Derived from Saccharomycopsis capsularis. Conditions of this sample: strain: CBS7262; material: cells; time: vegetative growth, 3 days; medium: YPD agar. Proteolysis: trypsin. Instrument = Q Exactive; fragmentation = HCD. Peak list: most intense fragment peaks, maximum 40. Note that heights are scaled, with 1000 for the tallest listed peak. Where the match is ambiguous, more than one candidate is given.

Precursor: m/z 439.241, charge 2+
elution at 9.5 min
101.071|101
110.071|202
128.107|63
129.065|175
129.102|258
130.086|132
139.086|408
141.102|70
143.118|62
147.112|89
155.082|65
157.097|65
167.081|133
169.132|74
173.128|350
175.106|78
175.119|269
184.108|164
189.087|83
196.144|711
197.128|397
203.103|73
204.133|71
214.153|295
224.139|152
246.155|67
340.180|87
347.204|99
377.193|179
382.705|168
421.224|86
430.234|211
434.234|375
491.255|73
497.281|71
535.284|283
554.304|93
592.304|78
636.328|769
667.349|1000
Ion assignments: [(101.07, "a1"), (175.12, "y1"), (214.15, "a2"), (224.14, "b2-18"), (246.16, "y2"), (347.20, "y3"), (430.23, "precursor-18^2"), (434.23, "y4"), (535.28, "y5"), (636.33, "y6")]
First choice: QITTSTAR (0.99)
Chemical formula: C35H64N12O14; Matched intensity: 32%; Bond coverage: 6 of 7; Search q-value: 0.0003; From protein: Tryptophan--tRNA ligase, cytoplasmic (DASC09_013110, A0AAV5QH38); Location: 207-214; Residues whose order the peaks leave open: Q1-I2